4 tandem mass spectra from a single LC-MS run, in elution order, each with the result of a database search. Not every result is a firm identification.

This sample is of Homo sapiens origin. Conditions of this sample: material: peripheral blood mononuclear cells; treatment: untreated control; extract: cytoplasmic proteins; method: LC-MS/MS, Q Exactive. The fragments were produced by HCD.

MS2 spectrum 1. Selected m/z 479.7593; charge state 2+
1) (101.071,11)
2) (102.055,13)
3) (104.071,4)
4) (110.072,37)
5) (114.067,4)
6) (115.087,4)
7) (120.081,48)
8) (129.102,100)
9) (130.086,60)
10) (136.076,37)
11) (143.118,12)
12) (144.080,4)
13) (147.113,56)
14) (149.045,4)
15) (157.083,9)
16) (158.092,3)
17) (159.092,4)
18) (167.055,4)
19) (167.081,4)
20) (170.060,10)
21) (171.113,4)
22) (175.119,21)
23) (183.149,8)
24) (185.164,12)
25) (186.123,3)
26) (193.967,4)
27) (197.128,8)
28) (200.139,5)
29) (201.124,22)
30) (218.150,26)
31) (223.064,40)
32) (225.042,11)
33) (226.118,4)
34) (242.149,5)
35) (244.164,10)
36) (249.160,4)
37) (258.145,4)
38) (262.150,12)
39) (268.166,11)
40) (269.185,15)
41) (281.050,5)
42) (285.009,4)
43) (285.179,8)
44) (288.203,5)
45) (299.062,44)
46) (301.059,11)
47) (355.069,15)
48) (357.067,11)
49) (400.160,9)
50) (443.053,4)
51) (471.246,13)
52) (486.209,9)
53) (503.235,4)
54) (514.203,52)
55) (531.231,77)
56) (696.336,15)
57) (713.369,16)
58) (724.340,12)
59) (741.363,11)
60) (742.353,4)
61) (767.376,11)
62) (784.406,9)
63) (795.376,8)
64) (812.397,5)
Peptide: [+43.0058]-MAPLWVAK, less likely, 35%; something else, more likely than not, 65%
Labelled peaks: y1-H2O = 129.10, y1-NH3 = 130.09, y1 = 147.11, y2 = 218.15, y2-NH3 = 201.12, precursor-NH3++ = 471.25, b6 = 741.36, y2-H2O = 200.14, b7 = 812.40, imm W = 159.09

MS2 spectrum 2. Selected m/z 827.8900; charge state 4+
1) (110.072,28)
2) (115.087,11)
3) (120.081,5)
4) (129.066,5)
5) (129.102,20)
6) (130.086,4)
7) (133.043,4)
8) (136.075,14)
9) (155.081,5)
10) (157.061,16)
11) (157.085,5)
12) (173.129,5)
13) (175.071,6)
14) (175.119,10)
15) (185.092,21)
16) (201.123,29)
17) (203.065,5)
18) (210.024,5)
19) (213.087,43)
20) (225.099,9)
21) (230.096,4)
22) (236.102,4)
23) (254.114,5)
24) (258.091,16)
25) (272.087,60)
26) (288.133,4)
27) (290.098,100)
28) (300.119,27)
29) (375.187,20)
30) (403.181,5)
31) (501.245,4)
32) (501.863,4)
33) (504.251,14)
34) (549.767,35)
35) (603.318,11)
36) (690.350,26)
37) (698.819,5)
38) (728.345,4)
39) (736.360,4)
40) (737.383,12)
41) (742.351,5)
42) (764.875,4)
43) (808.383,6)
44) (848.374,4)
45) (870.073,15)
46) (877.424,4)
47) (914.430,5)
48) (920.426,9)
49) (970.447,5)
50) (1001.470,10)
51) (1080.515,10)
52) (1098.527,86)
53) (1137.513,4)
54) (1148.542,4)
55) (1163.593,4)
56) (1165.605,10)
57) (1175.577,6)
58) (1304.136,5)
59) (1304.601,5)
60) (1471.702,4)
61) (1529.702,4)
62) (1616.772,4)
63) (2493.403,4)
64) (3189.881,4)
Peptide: SSDIPDSPC[+57.0215]SGGPIVSHSGPYIPSSHSVSGGQR, almost certain, 99%
Protein match: Corneodesmosin (CDSN, Q15517)
Species: Homo sapiens
Labelled peaks: b3 = 290.10, y11 = 1098.53, b3-H2O = 272.09, internal PD = 213.09, y11++ = 549.77, imm H = 110.07, internal PDS = 300.12, y7 = 690.35, internal SP = 185.09, a4 = 375.19, internal PC[+57.0215] = 258.09, b2-H2O = 157.06, imm Y = 136.08, y5 = 504.25, y6 = 603.32, y1 = 175.12, y11-H2O = 1080.52, y10 = 1001.47, y18++ = 920.43, internal SH = 225.10, b2 = 175.07, y24++ = 1175.58, y16++ = 808.38, y26++ = 1304.14, y9 = 914.43, b4 = 403.18, internal GP = 155.08, internal SD = 203.07, imm C(cam) = 133.04, y10++ = 501.25, y14 = 1471.70, internal PC[+57.0215]-CO = 230.10, y15++ = 764.88, y14++ = 736.36

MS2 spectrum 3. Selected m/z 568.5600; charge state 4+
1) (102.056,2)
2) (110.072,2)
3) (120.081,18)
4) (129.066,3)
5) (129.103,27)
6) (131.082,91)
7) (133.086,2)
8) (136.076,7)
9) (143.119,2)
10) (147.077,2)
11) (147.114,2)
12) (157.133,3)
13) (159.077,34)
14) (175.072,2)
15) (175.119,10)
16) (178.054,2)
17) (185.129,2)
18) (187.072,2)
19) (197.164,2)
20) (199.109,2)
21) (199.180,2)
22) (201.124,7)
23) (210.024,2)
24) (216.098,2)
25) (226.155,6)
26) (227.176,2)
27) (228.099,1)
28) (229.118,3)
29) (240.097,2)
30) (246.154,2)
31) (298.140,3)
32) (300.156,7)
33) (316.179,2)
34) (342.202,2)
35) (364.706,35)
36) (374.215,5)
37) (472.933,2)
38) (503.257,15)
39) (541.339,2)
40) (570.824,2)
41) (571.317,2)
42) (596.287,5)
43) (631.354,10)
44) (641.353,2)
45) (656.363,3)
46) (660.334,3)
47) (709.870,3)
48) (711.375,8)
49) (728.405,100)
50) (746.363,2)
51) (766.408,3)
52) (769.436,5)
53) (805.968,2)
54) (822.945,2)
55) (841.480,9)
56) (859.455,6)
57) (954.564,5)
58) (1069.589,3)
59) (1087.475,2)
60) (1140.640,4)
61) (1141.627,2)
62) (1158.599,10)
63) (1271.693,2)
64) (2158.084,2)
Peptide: SASSTN[+0.9840]LKDILADLIPKEQAR, highly likely, 95%
Protein match: Citrate synthase, mitochondrial (CS, O75390)
Species: Homo sapiens
Labelled peaks: y6 = 728.41, a2 = 131.08, y6++ = 364.71, b2 = 159.08, y4 = 503.26, y1 = 175.12, y5 = 631.35, y7 = 841.48, y6-NH3 = 711.38, internal LAD = 300.16, internal N[+0.9840]L-CO = 201.12, internal PK = 226.16, y3 = 374.22, y8 = 954.56, y10 = 1140.64, internal N[+0.9840]L = 229.12, y9 = 1069.59, internal LA-CO = 157.13, y10++ = 570.82, internal IL = 227.18, internal SS-CO = 147.08, internal LA = 185.13, imm E = 102.06, internal IL-CO = 199.18, internal AD = 187.07, internal SS = 175.07, internal DIL = 342.20, y2 = 246.15, y5++ = 316.18, b3-H2O = 228.10

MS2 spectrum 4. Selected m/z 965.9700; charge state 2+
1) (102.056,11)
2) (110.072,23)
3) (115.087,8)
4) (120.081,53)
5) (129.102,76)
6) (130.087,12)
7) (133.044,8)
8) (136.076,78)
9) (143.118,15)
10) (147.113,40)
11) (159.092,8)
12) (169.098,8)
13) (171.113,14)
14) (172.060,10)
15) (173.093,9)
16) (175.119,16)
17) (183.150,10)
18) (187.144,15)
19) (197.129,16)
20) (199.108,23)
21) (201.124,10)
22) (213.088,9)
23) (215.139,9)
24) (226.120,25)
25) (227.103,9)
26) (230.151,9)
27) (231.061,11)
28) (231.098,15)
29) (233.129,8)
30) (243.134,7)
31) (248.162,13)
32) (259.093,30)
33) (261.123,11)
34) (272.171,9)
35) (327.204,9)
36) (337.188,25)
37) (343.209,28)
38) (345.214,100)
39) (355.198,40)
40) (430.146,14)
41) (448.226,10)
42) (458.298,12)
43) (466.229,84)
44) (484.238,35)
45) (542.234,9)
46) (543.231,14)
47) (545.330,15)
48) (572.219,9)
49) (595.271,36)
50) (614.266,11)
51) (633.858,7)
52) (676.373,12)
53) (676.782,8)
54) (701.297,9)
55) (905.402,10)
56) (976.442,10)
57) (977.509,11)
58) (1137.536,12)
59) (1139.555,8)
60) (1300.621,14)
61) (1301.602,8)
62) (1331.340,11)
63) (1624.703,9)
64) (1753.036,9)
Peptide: QGTLTEYC[+57.0215]STLMSLPTK at M+1, highly likely, 90%
Labelled peaks: y3 = 345.21, imm Y = 136.08, y1-H2O = 129.10, y1 = 147.11, b5-NH3 = 484.24, y5 = 545.33, y11 = 1300.62, y2 = 248.16, y6 = 676.37, y1-NH3 = 130.09, y4 = 458.30, imm E = 102.06, y2-H2O = 230.15, y3-H2O = 327.20, imm C(cam) = 133.04